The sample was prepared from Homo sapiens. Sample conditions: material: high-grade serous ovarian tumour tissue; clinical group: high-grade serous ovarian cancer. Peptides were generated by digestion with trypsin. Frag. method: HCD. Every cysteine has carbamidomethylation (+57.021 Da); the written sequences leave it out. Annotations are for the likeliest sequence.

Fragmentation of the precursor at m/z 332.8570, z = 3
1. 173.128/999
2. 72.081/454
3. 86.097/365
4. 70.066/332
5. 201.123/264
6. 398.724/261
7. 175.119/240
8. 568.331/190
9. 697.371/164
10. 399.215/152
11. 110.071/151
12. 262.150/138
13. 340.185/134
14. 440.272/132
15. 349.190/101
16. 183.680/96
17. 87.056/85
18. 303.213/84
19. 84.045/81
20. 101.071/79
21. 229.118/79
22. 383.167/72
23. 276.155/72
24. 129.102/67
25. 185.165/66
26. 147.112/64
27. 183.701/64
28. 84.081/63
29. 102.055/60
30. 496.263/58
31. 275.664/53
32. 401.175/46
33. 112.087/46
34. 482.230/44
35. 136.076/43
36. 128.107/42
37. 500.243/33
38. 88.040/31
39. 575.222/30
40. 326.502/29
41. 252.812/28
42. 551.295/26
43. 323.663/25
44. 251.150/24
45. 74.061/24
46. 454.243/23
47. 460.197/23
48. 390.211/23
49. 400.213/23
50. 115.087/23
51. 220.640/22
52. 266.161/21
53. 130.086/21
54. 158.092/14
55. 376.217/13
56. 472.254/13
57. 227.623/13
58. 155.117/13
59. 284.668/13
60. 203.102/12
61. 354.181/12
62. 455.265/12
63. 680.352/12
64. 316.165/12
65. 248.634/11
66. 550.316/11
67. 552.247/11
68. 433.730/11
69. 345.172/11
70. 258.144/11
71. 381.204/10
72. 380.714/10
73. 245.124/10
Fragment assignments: y1 175.119, y2 303.213, y3 440.272, y3^2 220.640, y4 568.331, y4^2 284.668, y5 697.371, y5^2 349.190, y6^2 398.724, y7^2 455.265, b2 201.123, y1-NH3 158.092, y4-H2O 550.316, y4-NH3^2 276.155, y5-NH3 680.352, y5-H2O^2 340.185, y6-NH3^2 390.211, a2 173.128, VE internal 229.118, HK internal 266.161, imm(V) 72.081, imm(E-H2O) 84.045, imm(K-NH3) 84.081, imm(L/I) 86.097, imm(Q) 101.071, imm(E) 102.055, imm(H) 110.071, imm(R-NH3) 112.087
Sequence: SLVEQHKR, confident, 99%
Calculated mass: 995.5512 Da
Precursor error: -2.1 ppm
Source protein: Nuclear mitotic apparatus protein 1 (NUMA1, Q14980)
Residues: 745-752
Neutral mass: 995.549 Da